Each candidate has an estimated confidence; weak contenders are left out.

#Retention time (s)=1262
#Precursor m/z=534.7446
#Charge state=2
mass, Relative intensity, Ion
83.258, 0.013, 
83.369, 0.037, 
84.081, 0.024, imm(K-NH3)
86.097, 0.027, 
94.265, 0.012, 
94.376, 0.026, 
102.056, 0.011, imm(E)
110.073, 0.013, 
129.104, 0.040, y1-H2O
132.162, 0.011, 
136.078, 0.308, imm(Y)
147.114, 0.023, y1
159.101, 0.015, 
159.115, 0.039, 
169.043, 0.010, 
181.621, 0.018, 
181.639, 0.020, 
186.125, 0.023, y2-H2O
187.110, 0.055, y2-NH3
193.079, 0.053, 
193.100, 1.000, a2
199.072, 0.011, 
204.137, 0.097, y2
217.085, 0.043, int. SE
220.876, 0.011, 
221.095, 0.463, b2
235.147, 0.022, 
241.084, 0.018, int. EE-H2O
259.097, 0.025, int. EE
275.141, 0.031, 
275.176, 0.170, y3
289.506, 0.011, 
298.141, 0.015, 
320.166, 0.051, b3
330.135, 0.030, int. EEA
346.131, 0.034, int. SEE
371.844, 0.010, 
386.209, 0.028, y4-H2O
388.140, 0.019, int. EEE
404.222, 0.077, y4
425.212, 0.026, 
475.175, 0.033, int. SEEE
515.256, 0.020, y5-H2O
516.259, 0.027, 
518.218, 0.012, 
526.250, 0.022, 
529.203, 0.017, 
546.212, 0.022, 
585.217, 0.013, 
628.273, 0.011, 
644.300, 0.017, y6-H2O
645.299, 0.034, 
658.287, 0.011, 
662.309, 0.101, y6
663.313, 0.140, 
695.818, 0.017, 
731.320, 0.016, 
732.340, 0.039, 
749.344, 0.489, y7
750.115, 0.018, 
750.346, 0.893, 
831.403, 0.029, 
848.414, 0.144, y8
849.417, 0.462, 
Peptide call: GYVSEEEAGK - very strong
Elemental formula: C45H69N11O19 | Share of listed intensity explained: 60% | Cleavages seen: 7 of 9 | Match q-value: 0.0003 | Residues whose order the peaks leave open: G1-Y2

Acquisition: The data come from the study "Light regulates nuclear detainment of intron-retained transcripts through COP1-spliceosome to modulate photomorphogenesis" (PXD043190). Species of origin: Arabidopsis thaliana. Conditions of this sample: genotype: DCS2 overexpression (YFP tag); treatment: immunoprecipitation bait DCS2 (YFP tag). Digestion was done with trypsin. MS instrument: Orbitrap Fusion | fragmentation: HCD.